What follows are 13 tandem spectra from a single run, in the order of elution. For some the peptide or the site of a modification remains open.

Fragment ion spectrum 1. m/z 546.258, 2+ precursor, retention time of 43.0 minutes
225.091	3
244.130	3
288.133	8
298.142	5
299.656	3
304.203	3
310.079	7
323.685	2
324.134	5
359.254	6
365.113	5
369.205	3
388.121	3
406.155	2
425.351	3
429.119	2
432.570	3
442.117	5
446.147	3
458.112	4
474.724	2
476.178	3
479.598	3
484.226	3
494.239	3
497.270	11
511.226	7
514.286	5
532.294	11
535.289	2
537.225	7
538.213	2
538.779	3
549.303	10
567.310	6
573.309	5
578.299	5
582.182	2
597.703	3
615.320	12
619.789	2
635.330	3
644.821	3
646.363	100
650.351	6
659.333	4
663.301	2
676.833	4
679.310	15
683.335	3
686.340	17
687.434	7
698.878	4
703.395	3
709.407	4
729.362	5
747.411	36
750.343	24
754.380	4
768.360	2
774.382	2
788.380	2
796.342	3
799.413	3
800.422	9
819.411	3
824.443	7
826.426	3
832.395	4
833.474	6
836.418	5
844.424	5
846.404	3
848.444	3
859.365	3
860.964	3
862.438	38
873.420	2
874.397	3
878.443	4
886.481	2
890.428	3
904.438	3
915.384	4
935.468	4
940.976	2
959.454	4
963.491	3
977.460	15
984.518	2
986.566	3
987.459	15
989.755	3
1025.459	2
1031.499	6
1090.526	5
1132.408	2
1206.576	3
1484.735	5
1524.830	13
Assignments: 646.363: y5+, 862.438: y7+, 747.411: y6+, 977.460: y8+, 844.424: y7-H2O+, 959.454: y8-H2O+, 446.147: b4+, 323.685: y5++, 429.119: b4-NH3+
Top hit: NDDTPW(+3.99)IAR
Confidence: 85%
Backbone bonds with an ion: 4 of 8 | Protein: Guanylate-binding protein 6 (GBP6, Q6ZN66) | Location: 587-595

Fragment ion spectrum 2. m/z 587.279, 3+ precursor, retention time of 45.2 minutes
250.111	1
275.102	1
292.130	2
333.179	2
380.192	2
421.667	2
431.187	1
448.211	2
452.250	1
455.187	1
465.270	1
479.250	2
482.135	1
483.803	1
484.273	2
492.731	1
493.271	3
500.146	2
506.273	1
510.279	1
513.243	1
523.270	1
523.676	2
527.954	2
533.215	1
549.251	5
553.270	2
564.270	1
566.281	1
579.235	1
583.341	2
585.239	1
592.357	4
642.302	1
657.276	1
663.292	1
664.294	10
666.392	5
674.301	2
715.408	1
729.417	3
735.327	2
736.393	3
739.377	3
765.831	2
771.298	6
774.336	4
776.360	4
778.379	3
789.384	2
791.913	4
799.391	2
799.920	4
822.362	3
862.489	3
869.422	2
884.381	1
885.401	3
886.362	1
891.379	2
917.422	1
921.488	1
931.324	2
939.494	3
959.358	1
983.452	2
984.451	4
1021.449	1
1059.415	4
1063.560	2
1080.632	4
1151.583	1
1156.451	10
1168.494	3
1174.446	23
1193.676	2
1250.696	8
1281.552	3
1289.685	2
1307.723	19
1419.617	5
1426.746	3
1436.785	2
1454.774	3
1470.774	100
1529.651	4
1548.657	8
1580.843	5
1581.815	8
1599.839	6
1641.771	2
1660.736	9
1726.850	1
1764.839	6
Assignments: 1660.736: y14+, 549.251: y5+, 1529.651: y13-H2O+, 774.336: y13++, 592.357: b5+, 1281.552: y11+, 739.377: b6+, 822.362: y14-NH3++, 448.211: y4+, 983.452: b8+, 333.179: y3+, 765.831: y13-NH3++, 1021.449: y9+
Top hit: VIEHIM(+15.99)EDLDTN(+0.98)ADK
Confidence: 75%

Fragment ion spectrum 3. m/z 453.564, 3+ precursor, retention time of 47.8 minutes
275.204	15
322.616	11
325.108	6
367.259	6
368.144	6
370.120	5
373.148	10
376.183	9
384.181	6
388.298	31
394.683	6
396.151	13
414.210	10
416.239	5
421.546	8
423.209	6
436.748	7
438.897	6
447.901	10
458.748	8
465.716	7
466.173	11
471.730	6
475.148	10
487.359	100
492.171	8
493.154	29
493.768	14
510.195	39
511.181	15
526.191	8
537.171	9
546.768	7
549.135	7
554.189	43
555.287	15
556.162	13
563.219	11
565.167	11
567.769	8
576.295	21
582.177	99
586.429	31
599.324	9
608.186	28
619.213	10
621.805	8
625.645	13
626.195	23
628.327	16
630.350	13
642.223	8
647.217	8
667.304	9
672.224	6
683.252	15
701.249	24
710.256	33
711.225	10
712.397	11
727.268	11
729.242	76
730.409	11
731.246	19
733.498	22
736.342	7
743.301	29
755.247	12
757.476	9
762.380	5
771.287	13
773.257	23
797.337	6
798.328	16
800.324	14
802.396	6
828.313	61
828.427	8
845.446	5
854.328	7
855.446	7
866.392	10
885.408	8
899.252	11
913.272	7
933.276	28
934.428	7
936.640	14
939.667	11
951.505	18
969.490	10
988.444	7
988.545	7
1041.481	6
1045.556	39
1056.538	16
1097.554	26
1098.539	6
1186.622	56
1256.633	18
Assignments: 487.359: y4+, 1186.622: y10+, 388.298: y3+, 586.429: y5+, 608.186: b6-H2O+, 1097.554: y9-H2O+, 773.257: b7+, 626.195: b6+, 733.498: y6+, 275.204: y2+, 493.768: y8++, 755.247: b7-H2O+, 969.490: y8-NH3+, 447.901: p-NH3+++, 855.446: y7-NH3+, 436.748: y7++, 854.328: b8-H2O+, 367.259: y6++, 1098.539: y9-NH3+
Top hit: TAAENDFVVLKK and an aluminium ion in place of three protons (+23.958 Da), position not fixed by the fragments
Confidence: 90%
Protein: Keratin, type II cytoskeletal 4 (KRT4, P19013) | Location: 235-246

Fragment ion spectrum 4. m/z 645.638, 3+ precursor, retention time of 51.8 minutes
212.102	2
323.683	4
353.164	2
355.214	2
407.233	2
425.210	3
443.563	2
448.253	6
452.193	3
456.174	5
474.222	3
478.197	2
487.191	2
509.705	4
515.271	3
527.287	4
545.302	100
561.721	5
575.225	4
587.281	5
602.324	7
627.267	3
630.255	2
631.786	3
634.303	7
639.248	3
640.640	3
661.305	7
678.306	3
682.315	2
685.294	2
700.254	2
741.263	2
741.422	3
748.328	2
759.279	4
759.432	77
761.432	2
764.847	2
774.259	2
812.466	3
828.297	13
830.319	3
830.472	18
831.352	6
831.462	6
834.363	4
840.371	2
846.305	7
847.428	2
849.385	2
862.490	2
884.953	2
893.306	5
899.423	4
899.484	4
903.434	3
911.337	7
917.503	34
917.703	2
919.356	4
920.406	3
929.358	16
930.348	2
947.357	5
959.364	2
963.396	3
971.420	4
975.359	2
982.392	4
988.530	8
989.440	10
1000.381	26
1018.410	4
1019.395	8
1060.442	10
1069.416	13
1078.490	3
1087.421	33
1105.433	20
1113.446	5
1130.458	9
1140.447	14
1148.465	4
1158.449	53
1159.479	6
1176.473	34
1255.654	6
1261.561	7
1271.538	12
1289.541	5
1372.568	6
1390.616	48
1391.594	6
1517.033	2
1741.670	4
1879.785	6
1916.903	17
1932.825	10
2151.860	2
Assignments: 545.302: y5+, 759.432: y7+, 1158.449: b12-H2O+, 1390.616: b14+, 917.503: y9+, 1176.473: b12+, 1087.421: b11-H2O+, 1000.381: b10-H2O+, 1105.433: b11+, 830.472: y8+, 929.358: b9-H2O+, 828.297: b8-H2O+, 1271.538: b13-H2O+, 988.530: y10+, 661.305: b7-H3PO4+, 846.305: b8+, 1261.561: a13+, 1372.568: b14-H2O+, 448.253: y4+, 1289.541: b13+, 947.357: b9+, 1148.465: a12+, 509.705: b10++, 899.484: y9-H2O+, 323.683: y6++, 527.287: y5-H2O+, 759.279: b7+, 1018.410: b10+, 812.466: y8-H2O+, 741.422: y7-H2O+, 1078.490: b12-H3PO4+, 920.406: b10-H3PO4+, 748.328: b8-H3PO4+, 407.233: y8-NH3++, 849.385: b9-H3PO4+, 741.263: b7-H2O+, 930.348: b9-NH3+
Top hit: SGGS(+79.97)RSFSTASAITPSVSR
Confidence: 60%
Lower-ranked matches: SGGSRS(+79.97)FSTASAITPSVSR [25%]; S(+79.97)GGSRSFSTASAITPSVSR [10%]
Same sequence; the site is what is uncertain.
Protein: Keratin, type II cytoskeletal 5 (KRT5, P13647) | Location: 11-29

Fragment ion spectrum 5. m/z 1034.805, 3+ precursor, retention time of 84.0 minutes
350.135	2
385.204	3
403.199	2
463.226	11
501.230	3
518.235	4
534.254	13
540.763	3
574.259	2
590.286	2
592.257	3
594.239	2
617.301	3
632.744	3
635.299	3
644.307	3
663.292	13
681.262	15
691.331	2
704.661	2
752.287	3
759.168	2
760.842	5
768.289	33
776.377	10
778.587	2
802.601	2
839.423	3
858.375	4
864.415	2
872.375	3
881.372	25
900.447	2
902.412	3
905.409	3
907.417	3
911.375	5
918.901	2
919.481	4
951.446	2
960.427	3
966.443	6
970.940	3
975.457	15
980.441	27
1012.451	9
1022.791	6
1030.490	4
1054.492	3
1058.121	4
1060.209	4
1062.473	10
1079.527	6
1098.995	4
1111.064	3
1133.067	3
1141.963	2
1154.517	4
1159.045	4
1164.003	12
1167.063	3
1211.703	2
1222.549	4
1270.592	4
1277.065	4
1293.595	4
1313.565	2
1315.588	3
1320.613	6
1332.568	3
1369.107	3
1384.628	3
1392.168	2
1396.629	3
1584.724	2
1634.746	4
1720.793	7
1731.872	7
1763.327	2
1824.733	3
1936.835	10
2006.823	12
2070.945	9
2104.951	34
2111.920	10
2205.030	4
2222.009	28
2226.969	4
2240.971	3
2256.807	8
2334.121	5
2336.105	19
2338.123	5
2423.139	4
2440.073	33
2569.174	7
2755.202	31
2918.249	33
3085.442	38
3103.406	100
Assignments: 2104.951: b19-H2O+, 768.289: y6+, 2222.009: b20+, 980.441: y8+, 881.372: y7+, 681.262: y5+, 1936.835: b17+, 1062.473: y9-NH3+, 1012.451: b18++, 1720.793: b15+, 1079.527: y9+, 760.842: b13++, 2205.030: b20-NH3+, 1159.045: b21-H2O++, 518.235: y4+, 960.427: b17-NH3++, 403.199: y3+, 350.135: internal YDA
Top hit: TLYDAELSQM(+15.99)QSHISDTSVVLSM(+31.99)DNNR
Confidence: 40%

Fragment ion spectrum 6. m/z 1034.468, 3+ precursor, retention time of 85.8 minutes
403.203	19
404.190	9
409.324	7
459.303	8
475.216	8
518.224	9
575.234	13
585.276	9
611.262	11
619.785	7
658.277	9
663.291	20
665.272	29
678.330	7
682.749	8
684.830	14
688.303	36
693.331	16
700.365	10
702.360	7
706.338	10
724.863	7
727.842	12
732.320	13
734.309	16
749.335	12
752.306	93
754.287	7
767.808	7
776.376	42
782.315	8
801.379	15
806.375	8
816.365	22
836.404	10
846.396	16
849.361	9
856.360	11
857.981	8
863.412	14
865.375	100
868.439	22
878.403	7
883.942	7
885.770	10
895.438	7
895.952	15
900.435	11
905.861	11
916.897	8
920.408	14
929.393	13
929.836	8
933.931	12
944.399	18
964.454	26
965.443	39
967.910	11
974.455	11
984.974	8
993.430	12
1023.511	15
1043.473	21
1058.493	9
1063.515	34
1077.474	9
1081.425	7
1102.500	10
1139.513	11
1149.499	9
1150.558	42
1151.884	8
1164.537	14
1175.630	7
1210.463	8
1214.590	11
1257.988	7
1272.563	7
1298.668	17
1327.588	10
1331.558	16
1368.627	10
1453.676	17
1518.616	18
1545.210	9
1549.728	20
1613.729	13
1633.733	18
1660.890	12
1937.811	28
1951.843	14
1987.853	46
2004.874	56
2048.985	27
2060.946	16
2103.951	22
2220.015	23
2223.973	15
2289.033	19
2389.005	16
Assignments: 865.375: y7+, 752.306: y6+, 1150.558: y10+, 688.303: y6-CH4SO+, 1063.515: y9+, 665.272: y5+, 964.454: y8+, 403.203: y3+, 1453.676: y13+, 1951.843: b17+, 967.910: b17-NH3++, 836.404: y15-H2O++, 518.224: y4+, 916.897: b16-H2O++, 1272.563: y23-NH3++
Top hit: MFFDAELSQMQ(-17.03)THVSDTSVVLSM(+15.99)DNNR
Confidence: 15%
Lower-ranked matches: MFFDAELSQ(-17.03)MQTHVSDTSVVLSM(+15.99)DNNR [15%]
Same sequence; the site is what is uncertain.

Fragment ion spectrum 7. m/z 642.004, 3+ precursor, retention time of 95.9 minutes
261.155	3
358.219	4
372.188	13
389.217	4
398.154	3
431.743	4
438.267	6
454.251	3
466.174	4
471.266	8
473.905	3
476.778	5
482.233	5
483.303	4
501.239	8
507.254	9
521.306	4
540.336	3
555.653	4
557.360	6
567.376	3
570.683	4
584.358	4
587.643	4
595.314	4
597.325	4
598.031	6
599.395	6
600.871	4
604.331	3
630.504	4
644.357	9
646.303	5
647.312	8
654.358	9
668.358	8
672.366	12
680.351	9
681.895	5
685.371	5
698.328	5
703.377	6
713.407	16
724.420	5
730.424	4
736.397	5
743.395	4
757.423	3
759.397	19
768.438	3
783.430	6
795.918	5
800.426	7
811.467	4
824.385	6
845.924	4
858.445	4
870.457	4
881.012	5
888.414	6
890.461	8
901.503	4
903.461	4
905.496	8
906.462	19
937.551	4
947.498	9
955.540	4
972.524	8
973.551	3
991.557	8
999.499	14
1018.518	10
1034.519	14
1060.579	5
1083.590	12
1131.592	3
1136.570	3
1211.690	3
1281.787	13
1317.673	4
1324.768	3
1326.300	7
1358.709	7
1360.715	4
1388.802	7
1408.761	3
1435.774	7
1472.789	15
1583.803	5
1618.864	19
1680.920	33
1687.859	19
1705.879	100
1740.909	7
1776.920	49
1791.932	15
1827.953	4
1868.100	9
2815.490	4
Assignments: 1705.879: y14+, 1776.920: y15+, 759.397: y6+, 906.462: y7+, 1618.864: y13+, 1687.859: y14-H2O+, 1034.519: y8+, 372.188: y3-NH3+, 1018.518: b9+, 890.461: b8+, 1358.709: y11+, 438.267: internal ID(-18.01)KV, 646.303: y5+, 736.397: y12++, 389.217: y3+, 261.155: y2+
Top hit: FASFID(-18.01)KVQFLEQQNK
Confidence: 85%
Backbone bonds with an ion: 11 of 15 | Protein: Keratin, type II cytoskeletal 4 (KRT4, P19013) | Location: 148-163

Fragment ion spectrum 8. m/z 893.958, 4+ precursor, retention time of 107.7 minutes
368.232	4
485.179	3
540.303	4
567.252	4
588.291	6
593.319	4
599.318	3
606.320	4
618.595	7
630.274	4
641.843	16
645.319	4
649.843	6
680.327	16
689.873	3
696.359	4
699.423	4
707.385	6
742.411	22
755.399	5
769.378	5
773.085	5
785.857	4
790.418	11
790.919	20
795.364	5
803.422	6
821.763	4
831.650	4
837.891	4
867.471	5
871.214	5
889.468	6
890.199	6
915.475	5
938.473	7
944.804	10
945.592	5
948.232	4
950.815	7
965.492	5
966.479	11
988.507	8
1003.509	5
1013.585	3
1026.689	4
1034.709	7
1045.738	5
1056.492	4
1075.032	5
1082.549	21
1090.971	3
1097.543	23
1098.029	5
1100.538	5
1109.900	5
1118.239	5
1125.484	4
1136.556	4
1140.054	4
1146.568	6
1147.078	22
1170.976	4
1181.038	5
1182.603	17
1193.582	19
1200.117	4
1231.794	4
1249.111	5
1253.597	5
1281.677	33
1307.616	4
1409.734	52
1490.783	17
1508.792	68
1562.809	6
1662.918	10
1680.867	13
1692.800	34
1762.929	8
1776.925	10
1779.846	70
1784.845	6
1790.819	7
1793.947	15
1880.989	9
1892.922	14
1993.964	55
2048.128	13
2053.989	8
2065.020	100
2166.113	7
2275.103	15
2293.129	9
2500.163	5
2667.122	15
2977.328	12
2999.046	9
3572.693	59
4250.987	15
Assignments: 2065.020: y20+, 1779.846: y17+, 1508.792: b14+, 1993.964: y19+, 1409.734: b13+, 1692.800: y16+, 1281.677: b12+, 1097.543: b10+, 742.411: b7+, 1082.549: y21++, 790.919: b15++ M+1, 1193.582: b11-NH3+, 1490.783: b14-H2O+, 680.327: y6+, 2275.103: y22-NH3+, 1793.947: b17+, 1892.922: y18+, 1680.867: b16+, 790.418: b15++, 1776.925: b17-NH3+, 1880.989: b18+, 1146.568: y22++, 1562.809: b15-NH3+, 889.468: b26+++, 837.891: y16-H2O++, 567.252: y5+, 696.359: b13-H2O++
Top hit: QSKPVTTPEEIAQVATISAN(+0.98)GDKEIGNIISDAM(+15.99)K
Confidence: 75%
Lower-ranked matches: QSKPVTTPEEIAQVATISANGDKEIGN(+0.98)IISDAM(+15.99)K [15%]
Same sequence; the site is what is uncertain.
Protein: 60 kDa heat shock protein, mitochondrial (HSPD1, P10809) | Location: 158-191

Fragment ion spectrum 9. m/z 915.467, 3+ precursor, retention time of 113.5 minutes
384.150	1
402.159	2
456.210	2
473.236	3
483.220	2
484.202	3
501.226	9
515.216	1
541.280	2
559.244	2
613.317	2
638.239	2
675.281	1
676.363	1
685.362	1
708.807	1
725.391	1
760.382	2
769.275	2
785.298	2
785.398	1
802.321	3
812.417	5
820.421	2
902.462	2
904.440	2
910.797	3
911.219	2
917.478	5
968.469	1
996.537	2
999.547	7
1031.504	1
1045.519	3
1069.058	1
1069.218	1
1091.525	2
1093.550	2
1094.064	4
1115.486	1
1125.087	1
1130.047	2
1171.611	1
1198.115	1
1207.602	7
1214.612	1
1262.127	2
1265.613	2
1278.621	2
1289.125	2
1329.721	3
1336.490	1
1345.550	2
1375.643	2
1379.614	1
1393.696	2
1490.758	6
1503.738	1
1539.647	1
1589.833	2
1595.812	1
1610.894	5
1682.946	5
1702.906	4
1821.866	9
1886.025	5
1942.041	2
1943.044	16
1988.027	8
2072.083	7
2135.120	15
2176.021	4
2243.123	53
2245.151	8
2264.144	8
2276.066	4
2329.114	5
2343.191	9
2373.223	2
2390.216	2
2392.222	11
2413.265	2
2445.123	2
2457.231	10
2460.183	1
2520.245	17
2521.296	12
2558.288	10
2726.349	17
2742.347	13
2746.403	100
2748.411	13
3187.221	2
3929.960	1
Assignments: 1943.044: y18+, 2558.288: y24+, 2457.231: y23+, 501.226: b5+, 2343.191: y22+, 2072.083: y19+, 1886.025: y17+, 1610.894: y14+, 1094.064: y20++, 473.236: a5+, 484.202: b5-NH3+, 802.321: b8+, 1345.550: b14+, 402.159: b4+, 483.220: b5-H2O+, 785.298: b8-NH3+, 384.150: b4-H2O+
Top hit: DATNVGDEGGFAPNILEN(+0.98)KEGLELLK
Confidence: 45%
Lower-ranked matches: DATNVGDEGGFAPN(+0.98)ILENKEGLELLK [20%]
Same sequence; the site is what is uncertain.

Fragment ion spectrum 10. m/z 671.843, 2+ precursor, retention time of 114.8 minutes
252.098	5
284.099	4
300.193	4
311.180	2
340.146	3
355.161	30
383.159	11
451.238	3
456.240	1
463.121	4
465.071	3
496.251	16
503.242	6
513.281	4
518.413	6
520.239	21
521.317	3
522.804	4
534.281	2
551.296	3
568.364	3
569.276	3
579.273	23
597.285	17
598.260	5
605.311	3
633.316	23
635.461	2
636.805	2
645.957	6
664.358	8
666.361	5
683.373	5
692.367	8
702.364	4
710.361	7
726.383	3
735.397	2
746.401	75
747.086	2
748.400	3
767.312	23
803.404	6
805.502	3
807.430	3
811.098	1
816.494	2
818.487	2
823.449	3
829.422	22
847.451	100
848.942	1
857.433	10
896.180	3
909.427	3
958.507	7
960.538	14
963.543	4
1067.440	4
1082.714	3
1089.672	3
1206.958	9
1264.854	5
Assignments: 847.451: y7+, 746.401: y6+, 355.161: a4+, 633.316: y5+, 579.273: b6-H2O+, 520.239: y4+, 597.285: b6+, 960.538: y8+, 383.159: b4+, 692.367: b7-H2O+, 710.361: b7+, 823.449: b8+
Top hit: (-18.01)-EGDVLTLLESER
Confidence: 40%

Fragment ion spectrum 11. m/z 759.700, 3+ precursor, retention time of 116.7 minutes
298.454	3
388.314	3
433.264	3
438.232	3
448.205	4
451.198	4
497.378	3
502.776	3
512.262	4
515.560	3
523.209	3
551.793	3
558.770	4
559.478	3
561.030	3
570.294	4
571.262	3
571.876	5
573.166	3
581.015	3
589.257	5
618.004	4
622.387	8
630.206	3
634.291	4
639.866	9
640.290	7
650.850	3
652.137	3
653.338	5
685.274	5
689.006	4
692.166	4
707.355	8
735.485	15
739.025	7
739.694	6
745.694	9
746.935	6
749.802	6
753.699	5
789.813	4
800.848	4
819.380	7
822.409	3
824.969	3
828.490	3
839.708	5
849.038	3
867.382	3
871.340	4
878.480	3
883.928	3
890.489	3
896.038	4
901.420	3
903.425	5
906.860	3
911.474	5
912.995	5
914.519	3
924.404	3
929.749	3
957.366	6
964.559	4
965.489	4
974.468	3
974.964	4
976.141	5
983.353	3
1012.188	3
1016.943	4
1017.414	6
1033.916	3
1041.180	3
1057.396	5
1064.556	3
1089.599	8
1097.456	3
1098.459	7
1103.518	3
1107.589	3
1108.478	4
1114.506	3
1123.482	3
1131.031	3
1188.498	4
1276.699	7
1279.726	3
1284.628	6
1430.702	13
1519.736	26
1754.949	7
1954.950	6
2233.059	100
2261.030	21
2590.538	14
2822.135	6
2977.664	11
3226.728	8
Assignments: 735.485: y6+, 622.387: y5+, 1089.599: y9-H2O+, 1057.396: b9+, 753.699: p-H2O+++, 871.340: b7+, 974.964: y16++ M+1, 630.206: b5+, 983.353: b8-NH3+, 1107.589: y9+, 974.468: y16++
Top hit: TDLEM(+15.99)QIEGLNEELAYLKK plus an aluminium ion in place of three protons (+23.958 Da), site not determined
Confidence: 40%

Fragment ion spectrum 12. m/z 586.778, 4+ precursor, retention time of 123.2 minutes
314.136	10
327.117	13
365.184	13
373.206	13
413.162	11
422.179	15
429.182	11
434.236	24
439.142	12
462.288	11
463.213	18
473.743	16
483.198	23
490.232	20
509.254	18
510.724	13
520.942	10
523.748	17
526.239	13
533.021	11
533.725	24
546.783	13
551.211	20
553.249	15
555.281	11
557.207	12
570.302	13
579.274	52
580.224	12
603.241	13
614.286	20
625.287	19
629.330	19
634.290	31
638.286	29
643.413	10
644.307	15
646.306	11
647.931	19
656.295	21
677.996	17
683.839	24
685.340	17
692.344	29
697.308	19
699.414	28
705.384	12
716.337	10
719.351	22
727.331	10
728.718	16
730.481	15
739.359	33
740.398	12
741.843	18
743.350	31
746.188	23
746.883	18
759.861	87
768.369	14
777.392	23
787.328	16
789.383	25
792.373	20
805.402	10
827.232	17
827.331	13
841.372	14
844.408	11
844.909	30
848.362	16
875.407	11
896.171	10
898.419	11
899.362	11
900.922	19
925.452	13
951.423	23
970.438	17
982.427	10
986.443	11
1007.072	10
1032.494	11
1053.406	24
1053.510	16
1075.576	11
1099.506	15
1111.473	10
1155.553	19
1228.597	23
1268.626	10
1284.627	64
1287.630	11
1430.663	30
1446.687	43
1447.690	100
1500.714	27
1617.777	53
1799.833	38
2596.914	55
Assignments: 1447.690: y14+, 759.861: y15++, 1284.627: y13+, 1617.777: y16+, 1799.833: y18-H2O+, 634.290: y13-NH3++, 844.909: y17++, 1430.663: y14-NH3+, 638.286: b6-H2O+, 1500.714: y15-H2O+, 656.295: b6+, 900.922: y18-NH3++, 1099.506: b11-H2O+, 841.372: y8-NH3+, 603.241: y5+, 986.443: y9+, 716.337: y6+, 727.331: b7+
Top hit: SINPDEAVAYGAAVQAAILM(+15.99)GDK, carrying an aluminium ion in place of three protons (+23.958 Da) at an undetermined site
Confidence: 40%

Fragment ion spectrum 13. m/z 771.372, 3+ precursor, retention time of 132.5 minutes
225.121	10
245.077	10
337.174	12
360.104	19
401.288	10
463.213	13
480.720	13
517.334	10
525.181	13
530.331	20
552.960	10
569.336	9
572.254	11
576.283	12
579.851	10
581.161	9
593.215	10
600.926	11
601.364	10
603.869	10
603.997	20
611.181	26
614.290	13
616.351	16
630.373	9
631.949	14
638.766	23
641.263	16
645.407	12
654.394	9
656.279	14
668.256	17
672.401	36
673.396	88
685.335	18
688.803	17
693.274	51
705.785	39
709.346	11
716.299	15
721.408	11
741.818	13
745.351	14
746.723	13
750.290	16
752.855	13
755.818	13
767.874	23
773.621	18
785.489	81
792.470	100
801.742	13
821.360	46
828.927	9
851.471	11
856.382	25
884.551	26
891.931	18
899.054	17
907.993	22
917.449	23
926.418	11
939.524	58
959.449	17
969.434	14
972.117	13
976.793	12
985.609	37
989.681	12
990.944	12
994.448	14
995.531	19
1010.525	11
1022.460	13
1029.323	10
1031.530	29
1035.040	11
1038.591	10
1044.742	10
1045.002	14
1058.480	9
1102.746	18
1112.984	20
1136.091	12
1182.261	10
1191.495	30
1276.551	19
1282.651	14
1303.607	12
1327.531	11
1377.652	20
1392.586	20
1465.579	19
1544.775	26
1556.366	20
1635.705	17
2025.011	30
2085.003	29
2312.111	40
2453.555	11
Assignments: 785.489: y7+, 2312.111: p+, 985.609: y9+, 672.401: y6+, 2085.003: y20+, 611.181: b5+, 884.551: y8+, 530.331: y4+, 1327.531: b13+, 851.471: y17++, 401.288: y3+, 601.364: y5+, 654.394: y6-H2O+
Top hit: VQDDEVGDGTTSVTVLAAELLR with an aluminium ion in place of three protons (+23.958 Da); the site is not settled
Confidence: 40%

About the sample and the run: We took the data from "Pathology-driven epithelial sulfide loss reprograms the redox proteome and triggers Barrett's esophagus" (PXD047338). organism=Homo sapiens. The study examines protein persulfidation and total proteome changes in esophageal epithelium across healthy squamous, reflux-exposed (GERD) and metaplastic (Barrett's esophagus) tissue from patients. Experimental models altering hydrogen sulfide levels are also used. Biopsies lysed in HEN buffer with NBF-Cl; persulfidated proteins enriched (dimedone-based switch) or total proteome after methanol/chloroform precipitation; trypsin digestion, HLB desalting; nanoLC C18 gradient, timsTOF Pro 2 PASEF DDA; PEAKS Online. Sample conditions: material: esophageal biopsy. The enzyme used for digestion was trypsin. Acquisition instrument: timsTOF Pro 2.